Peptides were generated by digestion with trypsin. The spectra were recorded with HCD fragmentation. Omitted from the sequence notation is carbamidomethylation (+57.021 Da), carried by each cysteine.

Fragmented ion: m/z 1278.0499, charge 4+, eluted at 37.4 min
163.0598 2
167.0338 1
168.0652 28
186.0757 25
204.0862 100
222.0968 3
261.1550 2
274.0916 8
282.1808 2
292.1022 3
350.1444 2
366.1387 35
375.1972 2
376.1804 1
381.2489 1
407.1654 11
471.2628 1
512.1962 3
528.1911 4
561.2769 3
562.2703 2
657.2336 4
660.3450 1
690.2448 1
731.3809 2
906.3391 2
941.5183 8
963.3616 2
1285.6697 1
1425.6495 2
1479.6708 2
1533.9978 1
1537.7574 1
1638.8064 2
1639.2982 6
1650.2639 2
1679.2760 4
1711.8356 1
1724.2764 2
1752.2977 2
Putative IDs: unknown
Measured neutral mass: 5108.170 Da